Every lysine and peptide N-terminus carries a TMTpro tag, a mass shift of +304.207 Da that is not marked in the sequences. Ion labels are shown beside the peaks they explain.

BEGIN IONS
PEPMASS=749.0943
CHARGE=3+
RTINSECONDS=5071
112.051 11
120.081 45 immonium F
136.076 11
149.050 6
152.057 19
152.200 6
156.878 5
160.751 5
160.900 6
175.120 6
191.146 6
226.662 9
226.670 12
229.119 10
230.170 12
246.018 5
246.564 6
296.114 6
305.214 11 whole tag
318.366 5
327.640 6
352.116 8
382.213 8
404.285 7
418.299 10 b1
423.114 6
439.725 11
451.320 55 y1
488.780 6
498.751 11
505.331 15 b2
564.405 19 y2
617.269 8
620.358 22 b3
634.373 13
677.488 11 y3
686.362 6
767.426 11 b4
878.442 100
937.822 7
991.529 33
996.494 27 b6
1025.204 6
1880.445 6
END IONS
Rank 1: LSDFNDITNMLLLK
Posterior probability: 0.99
Modified residues: only the fixed ones | Error: -3.3 ppm | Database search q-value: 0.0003 | Source protein: DNA-dependent protein kinase catalytic subunit (PRKDC, P78527) | Neutral mass: 2244.261 Da | Order not fixed by the main ion series: N5-D6, I7-L11

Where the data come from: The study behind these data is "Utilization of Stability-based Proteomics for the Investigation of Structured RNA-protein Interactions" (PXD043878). Sample source (organism): Homo sapiens. The sample: strain: LNCaP; material: nuclear lysate. Proteins were digested with trypsin. How were the spectra acquired? On Orbitrap Exploris 480, using HCD.